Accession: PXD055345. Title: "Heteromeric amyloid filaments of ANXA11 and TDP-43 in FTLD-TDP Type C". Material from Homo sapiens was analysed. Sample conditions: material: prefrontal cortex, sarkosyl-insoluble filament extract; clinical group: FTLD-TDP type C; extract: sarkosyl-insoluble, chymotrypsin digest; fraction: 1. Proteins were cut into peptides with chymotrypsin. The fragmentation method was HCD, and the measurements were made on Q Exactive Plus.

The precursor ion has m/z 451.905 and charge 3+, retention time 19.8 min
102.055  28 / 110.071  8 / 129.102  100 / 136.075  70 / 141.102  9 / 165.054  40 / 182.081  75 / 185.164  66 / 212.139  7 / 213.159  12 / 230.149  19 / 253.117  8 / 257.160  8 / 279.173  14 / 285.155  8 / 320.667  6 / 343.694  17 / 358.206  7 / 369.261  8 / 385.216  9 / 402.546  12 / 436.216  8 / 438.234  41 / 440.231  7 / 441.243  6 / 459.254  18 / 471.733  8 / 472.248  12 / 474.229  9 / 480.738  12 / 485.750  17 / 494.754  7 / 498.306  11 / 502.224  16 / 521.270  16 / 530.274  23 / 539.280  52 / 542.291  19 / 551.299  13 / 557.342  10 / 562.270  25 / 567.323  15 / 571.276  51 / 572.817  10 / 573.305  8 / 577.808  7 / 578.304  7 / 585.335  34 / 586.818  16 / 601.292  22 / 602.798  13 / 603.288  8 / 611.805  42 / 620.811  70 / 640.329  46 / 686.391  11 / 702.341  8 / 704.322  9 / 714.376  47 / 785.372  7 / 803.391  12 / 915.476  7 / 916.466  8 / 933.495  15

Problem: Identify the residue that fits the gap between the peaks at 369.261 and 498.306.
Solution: The distance between the peaks is 129.045, which fits the residue mass of glutamate (E), 129.043.

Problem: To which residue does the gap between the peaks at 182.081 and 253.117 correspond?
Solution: Difference 71.036, in line with alanine (A) (residue mass 71.037).

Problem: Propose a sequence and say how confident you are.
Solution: LVRESETTKGAY
Reliability: secure
Not ruled out: -

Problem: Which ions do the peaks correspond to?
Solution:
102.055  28 immonium E / 110.071  8 n/a / 129.102  100 n/a / 136.075  70 immonium Y / 141.102  9 n/a / 165.054  40 n/a / 182.081  75 y1 / 185.164  66 a2 / 212.139  7 int. TK-H2O / 213.159  12 b2 / 230.149  19 int. TK / 253.117  8 y2 / 257.160  8 int. KGA / 279.173  14 n/a / 285.155  8 n/a / 320.667  6 y6 2+ / 343.694  17 n/a / 358.206  7 int. TKGA / 369.261  8 b3 / 385.216  9 int. VRE / 402.546  12 n/a / 436.216  8 n/a / 438.234  41 y4 / 440.231  7 n/a / 441.243  6 n/a / 459.254  18 n/a / 471.733  8 n/a / 472.248  12 int. VRES / 474.229  9 n/a / 480.738  12 n/a / 485.750  17 n/a / 494.754  7 n/a / 498.306  11 b4 / 502.224  16 int. RESE / 521.270  16 y5-H2O / 530.274  23 n/a / 539.280  52 y5 / 542.291  19 b10-H2O 2+ / 551.299  13 b10 2+ / 557.342  10 a5 / 562.270  25 y10-H2O 2+ / 567.323  15 b5-H2O / 571.276  51 y10 2+ / 572.817  10 n/a / 573.305  8 n/a / 577.808  7 b11-H2O 2+ / 578.304  7 b11-NH3 2+ / 585.335  34 b5 / 586.818  16 b11 2+ / 601.292  22 n/a / 602.798  13 n/a / 603.288  8 n/a / 611.805  42 y11-H2O 2+ / 620.811  70 y11 2+ / 640.329  46 y6 / 686.391  11 n/a / 702.341  8 n/a / 704.322  9 n/a / 714.376  47 b6 / 785.372  7 n/a / 803.391  12 n/a / 915.476  7 n/a / 916.466  8 b8 / 933.495  15 n/a